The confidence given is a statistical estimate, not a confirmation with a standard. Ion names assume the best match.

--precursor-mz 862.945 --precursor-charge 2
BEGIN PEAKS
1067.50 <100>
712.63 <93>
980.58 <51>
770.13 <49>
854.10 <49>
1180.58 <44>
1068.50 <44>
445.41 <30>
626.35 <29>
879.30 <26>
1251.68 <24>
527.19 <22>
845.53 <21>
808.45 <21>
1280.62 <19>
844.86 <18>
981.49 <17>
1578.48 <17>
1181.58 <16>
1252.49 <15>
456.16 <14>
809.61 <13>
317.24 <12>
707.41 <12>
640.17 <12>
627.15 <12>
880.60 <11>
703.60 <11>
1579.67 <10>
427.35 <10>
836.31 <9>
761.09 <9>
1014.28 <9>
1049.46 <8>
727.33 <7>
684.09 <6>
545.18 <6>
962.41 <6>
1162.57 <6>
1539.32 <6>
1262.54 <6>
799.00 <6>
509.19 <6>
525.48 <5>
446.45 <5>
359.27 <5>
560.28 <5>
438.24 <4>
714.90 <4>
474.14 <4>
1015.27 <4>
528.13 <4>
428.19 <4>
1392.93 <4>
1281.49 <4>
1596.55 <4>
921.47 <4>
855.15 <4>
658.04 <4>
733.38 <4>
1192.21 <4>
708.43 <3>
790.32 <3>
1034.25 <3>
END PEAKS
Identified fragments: 317.24 [y3+ +GLK]; 445.41 [y4+ +K]; 560.28 [y5+ +D]; 707.41 [y6+ +F]; 808.45 [y7+ +T]; 879.30 [y8+ +A]; 980.58 [y9+ +T]; 1067.50 [y10+ +S]; 1180.58 [y11+ +L]; 1251.68 [y12+ +A]; 626.35 [y12++]; 684.09 [y13++ +D]; 712.63 [y14++ +G]; 770.13 [y15++ +D]; 359.27 [b4+]; 474.14 [b5+ +D]; 545.18 [b6+ +A]; 1280.62 [b13+]; 733.38 [b15++ +KG]; 427.35 [y4-H2O+]; 962.41 [y9-H2O+]; 1049.46 [y10-H2O+]; 525.48 [y10-H2O++]; 1162.57 [y11-H2O+]; 703.60 [y14-H2O++]; 761.09 [y15-H2O++]; 456.16 [b5-H2O+]; 527.19 [b6-H2O+]; 640.17 [b7-H2O+]; 727.33 [b8-H2O+]; 1262.54 [b13-H2O+]; 854.10 [parent-H2O++]; 446.45 [y4+ isotope]; 528.13 [b6-H2O+ isotope]; 708.43 [y6+ isotope]; 809.61 [y7+ isotope]; 981.49 [y9+ isotope]; 1068.50 [y10+ isotope]; 1181.58 [y11+ isotope]; 1252.49 [y12+ isotope]; 1281.49 [b13+ isotope]
Putative peptide: SVDGDALSTATFDKGLK - near certain
Mods: none
Monoisotopic mass: 1723.8628 Da
Cleavages seen: 14 of 16
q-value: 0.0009
Protein: FAD:protein FMN transferase (apbE1, F9UMN9)
Protein positions: 329-345
Protein's organism: Lactiplantibacillus plantarum
Precursor neutral mass: 1723.875 Da

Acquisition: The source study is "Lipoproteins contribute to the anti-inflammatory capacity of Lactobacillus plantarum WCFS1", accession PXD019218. Source organism: Lactiplantibacillus plantarum WCFS1. Lactobacillus plantarum WCFS1 wild type and its lgt (prolipoprotein diacylglyceryl transferase) deletion mutant were compared by proteomics of culture supernatant proteins. The aim was to see how loss of lipoprotein acylation changes the secreted proteins, including release of lipoproteins. Conditions of this sample: strain: WCFS1; material: culture supernatant proteins; medium: chemically defined medium; extract: TCA precipitation, SDS-PAGE gel slices; genotype: lgt deletion mutant; fraction: gel slice 5. Cleaved with trypsin. Spectra from LTQ Orbitrap, fragmentation method CID. MS2 resolution: low (0.5 m/z tolerance).